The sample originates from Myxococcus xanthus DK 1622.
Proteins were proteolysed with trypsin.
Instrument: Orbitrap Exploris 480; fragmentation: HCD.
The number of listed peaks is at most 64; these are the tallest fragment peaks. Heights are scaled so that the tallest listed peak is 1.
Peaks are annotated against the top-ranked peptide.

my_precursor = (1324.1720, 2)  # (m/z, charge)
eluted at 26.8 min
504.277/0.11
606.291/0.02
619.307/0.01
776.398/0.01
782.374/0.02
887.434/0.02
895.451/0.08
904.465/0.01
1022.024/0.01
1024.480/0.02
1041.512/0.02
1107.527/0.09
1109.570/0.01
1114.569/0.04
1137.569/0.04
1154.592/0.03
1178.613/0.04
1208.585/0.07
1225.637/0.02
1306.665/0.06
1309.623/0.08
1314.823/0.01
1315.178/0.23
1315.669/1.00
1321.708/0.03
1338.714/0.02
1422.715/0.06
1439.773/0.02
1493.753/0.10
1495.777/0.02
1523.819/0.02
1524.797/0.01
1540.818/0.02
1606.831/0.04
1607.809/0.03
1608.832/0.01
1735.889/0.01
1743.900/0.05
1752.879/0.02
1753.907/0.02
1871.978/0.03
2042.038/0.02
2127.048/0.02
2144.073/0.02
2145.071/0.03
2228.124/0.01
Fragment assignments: 504.28 -> y4; 619.31 -> y5 +D; 782.37 -> y6 +Y; 895.45 -> y7 +I; 1107.53 -> y9 +PD; 1208.59 -> y10 +T; 1309.62 -> y11 +T; 1422.72 -> y12 +L; 1493.75 -> y13 +A; 1606.83 -> y14 +L; 1743.90 -> y15 +H; 1871.98 -> y16 +Q; 2042.04 -> y18 +GI; 2228.12 -> y20 +GE; 1114.57 -> y20^2+; 1178.61 -> y21^2+ +K; 606.29 -> b5; 776.40 -> b7 +GI; 904.47 -> b8 +Q; 1041.51 -> b9 +H; 1154.59 -> b10 +L; 1225.64 -> b11 +A; 1338.71 -> b12 +L; 1439.77 -> b13 +T; 1540.82 -> b14 +T; 1752.88 -> b16 +PD; 2144.07 -> b19 +IYD; 887.43 -> b8-17; 1024.48 -> b9-17; 1137.57 -> b10-17; 1321.71 -> b12-17; 1735.89 -> b16-17; 2127.05 -> b19-17; 1315.18 -> precursor-18^2+; 1315.67 -> precursor-17^2+; 2145.07 -> b19 isotope
Potential peptides:
* QYKGEGIQHLALTTPDIYDTVER: almost certain
Monoisotopic mass: 2646.3289 Da | Share of listed intensity explained: 92% | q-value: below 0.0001 | Species: Myxococcus xanthus | Order not shown by the fragments: Q1-Y2, G4-E5, G6-I7, P15-D16, T20-R23